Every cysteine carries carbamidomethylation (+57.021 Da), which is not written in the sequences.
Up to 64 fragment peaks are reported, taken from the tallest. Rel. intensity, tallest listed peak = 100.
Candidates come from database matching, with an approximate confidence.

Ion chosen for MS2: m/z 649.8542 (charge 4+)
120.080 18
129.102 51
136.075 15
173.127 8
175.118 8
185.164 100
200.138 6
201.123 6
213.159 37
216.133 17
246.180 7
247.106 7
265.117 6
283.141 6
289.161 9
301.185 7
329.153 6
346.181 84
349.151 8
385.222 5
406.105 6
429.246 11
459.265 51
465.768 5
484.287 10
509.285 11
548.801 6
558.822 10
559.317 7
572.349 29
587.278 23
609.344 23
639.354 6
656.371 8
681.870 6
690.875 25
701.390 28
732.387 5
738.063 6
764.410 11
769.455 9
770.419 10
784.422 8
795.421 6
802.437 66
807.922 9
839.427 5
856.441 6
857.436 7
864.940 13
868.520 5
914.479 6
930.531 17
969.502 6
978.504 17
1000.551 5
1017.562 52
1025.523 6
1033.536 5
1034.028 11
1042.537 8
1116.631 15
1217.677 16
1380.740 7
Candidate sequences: {"IVTAKQGAVNSFYTVSKTEILGGGR": "99%"}
Mods: none
Elemental formula: C115H190N32O36
Theoretical neutral mass: 2595.4021 Da
Precursor error: -5.5 ppm
Intensity explained: 82%
Bond coverage: 20 of 24
Protein: Myosin light chain kinase family member 4 (MYLK4, Q86YV6)
Position in protein: 92-116
Protein's organism: Homo sapiens
Observed mass: 2595.388 Da
Labelled peaks: 185.16 a2, 346.18 y4, 802.44 y8, 1017.56 y10, 459.27 y5, 213.16 b2, 572.35 y6, 701.39 y7, 690.88 y13^2, 609.34 y12^2, 120.08 imm(F), 930.53 y9, 216.13 internal-SK, 978.50 y19^2, 1217.68 y12, 1116.63 y11, 136.08 imm(Y), 864.94 y16^2, 764.41 y14^2, 509.29 y10^2, 1034.03 y20-17^2, 429.25 internal-TAKQ, 558.82 y11^2, 807.92 y15^2, 769.46 b8, 289.16 y3, 175.12 y1, 349.15 internal-NSF, 784.42 y8-18, 1042.54 y20^2, 173.13 internal-VT-28, 247.11 internal-YT-18, 1380.74 y13, 301.19 internal-TAK, 200.14 internal-AK, 795.42 y23^3, 681.87 y13-18^2, 265.12 internal-YT, 201.12 internal-VT, 329.15 y4-17, 738.06 y21^3, 914.48 y17^2, 969.50 y19-18^2, 1033.54 y20-18^2, 465.77 y9^2, 868.52 b9

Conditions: Sample origin: Homo sapiens. Protein digestion was performed with trypsin. Frag. method: HCD.